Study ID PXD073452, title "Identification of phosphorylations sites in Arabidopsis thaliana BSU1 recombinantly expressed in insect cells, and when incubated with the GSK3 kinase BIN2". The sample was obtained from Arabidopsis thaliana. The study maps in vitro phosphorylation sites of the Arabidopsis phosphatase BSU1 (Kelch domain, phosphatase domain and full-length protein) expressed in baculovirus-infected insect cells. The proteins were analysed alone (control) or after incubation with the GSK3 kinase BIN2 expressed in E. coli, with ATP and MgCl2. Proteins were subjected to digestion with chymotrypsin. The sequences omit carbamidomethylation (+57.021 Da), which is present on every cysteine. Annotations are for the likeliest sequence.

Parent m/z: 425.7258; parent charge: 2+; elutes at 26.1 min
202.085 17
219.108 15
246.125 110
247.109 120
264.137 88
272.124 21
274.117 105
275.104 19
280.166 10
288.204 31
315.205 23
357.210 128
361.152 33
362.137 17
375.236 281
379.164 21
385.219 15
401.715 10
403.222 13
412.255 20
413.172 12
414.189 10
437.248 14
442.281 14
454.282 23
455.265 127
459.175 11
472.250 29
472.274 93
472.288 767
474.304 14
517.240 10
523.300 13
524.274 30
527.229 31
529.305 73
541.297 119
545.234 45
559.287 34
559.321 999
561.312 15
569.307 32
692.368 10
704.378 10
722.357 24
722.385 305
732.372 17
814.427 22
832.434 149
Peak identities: 288.204 is y2 | 375.236 is y3 | 472.288 is y4 | 559.321 is y5 | 280.166 is y5^2+ | 722.385 is y6 | 379.164 is b3 | 454.282 is y4-H2O | 455.265 is y4-NH3 | 704.378 is y6-H2O | 274.117 is b2-H2O | 275.104 is b2-NH3 | 361.152 is b3-H2O | 362.137 is b3-NH3 | 545.234 is b5-H2O | 264.137 is a2 | 272.124 is internal SPS
Shortlist:
#1 QYSPSLR	very strong, 99%
PTMs: none
Formula: C37H59N11O12
Calculated monoisotopic mass: 849.4345 Da
Precursor error: +3.0 ppm
Share of listed intensity explained: 70%
Bonds covered: 5 of 6
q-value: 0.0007
Observed mass: 849.437 Da
Peptide ends: one end was not made by the enzyme